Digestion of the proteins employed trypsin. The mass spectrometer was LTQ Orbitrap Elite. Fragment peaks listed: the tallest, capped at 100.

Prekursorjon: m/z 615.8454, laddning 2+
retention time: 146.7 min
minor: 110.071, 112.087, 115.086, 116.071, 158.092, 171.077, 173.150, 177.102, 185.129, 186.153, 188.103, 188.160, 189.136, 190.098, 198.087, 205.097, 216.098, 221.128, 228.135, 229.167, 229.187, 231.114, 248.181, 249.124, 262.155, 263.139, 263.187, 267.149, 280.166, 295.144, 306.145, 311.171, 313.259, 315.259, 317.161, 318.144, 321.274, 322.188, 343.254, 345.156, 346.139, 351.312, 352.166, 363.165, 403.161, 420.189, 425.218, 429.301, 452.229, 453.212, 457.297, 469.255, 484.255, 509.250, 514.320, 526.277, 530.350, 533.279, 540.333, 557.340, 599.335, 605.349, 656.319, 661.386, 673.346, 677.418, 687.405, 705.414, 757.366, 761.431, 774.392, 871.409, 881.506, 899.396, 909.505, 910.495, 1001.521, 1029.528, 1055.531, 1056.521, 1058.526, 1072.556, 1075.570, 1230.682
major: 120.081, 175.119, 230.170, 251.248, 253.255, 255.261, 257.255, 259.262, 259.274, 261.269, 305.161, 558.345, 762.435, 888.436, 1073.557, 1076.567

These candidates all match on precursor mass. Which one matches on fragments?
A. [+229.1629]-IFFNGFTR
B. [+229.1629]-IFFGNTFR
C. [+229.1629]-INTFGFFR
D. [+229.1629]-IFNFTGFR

Select C ([+229.1629]-INTFGFFR). Matching b and y ions: 3 for A, 5 for B, 13 for C and 5 for D.

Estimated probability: 99%
Peaks accounted for: y1 175.119, y2 322.188, y3 469.255, y4 526.277, y5 673.346, y6 774.392, y7 888.436, b1 343.254, b2 457.297, b3 558.345, b4 705.414, b5 762.435, b6 909.505, y1-NH3 158.092, y2-NH3 305.161, y3-NH3 452.229, y4-NH3 509.250, y5-NH3 656.319, y6-NH3 757.366, y7-NH3 871.409, b3-H2O 540.333, b4-H2O 687.405, a1 315.259, a2 429.301, a3 530.350, a4 677.418, a6 881.506, prec 1230.682, int. TFG 306.145, int. NTF-H2O 345.156, int. FGF 352.166, int. NTF 363.165, int. NTFG 420.189, int. TFGF 453.212, imm(R-NH3) 112.087, imm(F) 120.081, whole tag 230.170